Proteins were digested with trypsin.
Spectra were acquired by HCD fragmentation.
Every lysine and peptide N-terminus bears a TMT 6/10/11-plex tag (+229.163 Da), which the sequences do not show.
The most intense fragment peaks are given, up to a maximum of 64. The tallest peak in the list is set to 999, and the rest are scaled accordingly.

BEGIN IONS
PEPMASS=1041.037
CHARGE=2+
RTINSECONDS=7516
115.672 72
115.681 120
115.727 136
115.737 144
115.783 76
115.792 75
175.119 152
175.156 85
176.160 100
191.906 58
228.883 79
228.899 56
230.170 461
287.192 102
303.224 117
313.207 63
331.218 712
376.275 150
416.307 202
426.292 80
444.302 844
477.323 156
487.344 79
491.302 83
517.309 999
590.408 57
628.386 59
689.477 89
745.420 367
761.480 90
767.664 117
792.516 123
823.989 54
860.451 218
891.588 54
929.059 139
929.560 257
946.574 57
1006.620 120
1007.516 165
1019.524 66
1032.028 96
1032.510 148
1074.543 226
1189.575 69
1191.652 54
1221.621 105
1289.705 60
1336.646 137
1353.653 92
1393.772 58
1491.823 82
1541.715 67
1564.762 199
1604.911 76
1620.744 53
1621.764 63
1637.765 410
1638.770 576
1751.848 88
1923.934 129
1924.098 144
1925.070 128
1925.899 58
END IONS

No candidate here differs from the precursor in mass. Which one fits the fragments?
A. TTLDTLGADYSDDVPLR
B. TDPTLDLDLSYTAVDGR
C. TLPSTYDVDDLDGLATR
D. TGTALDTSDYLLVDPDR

Chosen: C (TLPSTYDVDDLDGLATR). Matching b and y ions: 2 for A, 2 for B, 14 for C and 2 for D.

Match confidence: 0.99
Peaks accounted for: 175.119 is y1 | 517.309 is y5 | 745.420 is y7 | 860.451 is y8 | 1074.543 is y10 | 1189.575 is y11 | 1637.765 is y15 | 331.218 is b1 | 444.302 is b2 | 628.386 is b4 | 1007.516 is b7 | 1221.621 is b9 | 1336.646 is b10 | 1564.762 is b12 | 1620.744 is y15-NH3 | 426.292 is b2-H2O | 303.224 is a1 | 416.307 is a2 | 1032.028 is precursor-H2O^2 | 230.170 is cleaved tag | 1638.770 is y15 M+1